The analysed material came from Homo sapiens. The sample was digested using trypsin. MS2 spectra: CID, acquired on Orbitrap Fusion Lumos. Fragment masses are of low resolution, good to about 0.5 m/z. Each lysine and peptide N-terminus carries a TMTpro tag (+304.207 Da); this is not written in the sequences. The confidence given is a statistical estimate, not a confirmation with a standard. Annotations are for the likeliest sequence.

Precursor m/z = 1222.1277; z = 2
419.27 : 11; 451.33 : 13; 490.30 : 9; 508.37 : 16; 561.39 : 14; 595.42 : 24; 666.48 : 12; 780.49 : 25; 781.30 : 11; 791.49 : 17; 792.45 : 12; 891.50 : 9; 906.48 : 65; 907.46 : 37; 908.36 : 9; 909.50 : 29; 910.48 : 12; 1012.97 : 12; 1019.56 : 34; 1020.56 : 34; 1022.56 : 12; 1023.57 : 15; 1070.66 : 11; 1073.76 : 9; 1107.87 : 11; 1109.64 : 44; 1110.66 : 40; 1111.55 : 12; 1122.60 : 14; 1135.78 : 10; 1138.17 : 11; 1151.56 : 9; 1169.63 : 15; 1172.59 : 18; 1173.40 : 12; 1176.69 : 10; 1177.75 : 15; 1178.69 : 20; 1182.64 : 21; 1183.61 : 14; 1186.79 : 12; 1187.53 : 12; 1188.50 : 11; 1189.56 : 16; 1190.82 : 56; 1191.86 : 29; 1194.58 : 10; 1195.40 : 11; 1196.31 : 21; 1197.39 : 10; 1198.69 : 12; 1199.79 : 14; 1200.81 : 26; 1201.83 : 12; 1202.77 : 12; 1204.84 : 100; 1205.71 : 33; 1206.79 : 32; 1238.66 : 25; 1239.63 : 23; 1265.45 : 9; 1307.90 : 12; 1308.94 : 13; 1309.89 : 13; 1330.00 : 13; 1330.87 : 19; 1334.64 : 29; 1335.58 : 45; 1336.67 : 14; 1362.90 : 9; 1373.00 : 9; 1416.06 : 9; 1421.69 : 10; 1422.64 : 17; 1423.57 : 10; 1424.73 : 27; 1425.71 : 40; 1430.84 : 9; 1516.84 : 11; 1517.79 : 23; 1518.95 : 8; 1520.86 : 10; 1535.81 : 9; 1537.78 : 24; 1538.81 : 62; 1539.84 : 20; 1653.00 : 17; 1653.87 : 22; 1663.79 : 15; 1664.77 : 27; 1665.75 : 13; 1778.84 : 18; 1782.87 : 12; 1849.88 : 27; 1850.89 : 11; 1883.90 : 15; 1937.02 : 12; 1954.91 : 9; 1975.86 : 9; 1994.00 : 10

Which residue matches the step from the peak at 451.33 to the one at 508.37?
Here the gap is 57.04, a match for glycine (G) with its residue mass of 57.02.

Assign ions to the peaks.
451.33 y1; 508.37 y2; 595.42 y3; 666.48 y4; 780.49 y5; 909.50 y6; 1022.56 y7; 1109.64 y8; 1238.66 y9; 1424.73 y10; 1537.78 y11; 1653.00 y12; 419.27 b1; 490.30 b2; 561.39 b3; 791.49 b5; 906.48 b6; 1019.56 b7; 1334.64 b9; 1421.69 b10; 1663.79 b12; 1520.86 y11-NH3; 1187.53 b8-H2O; 1516.84 b11-H2O; 1517.79 b11-NH3; 1975.86 b16-NH3; 891.50 y6-H2O or y13++; 781.30 y5 13C; 907.46 b6 13C; 910.48 y6 13C; 1188.50 b8-H2O 13C; 1239.63 y9 13C; 1518.95 b11-NH3 13C; 1653.87 y12 13C

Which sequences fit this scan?
NAATEDLWESLENASGK [confident]

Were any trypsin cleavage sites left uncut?
Count: 0.

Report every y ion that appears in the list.
y1, y2, y3, y4, y5, y6, y7, y8, y9, y10, y11 and y12.

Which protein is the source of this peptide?
Puromycin-sensitive aminopeptidase (NPEPPS, P55786), residues 472 to 488.

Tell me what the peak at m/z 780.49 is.
The ion observed at m/z 780.49 is y5. It represents the last 5 residues (NASGK), charge 1+.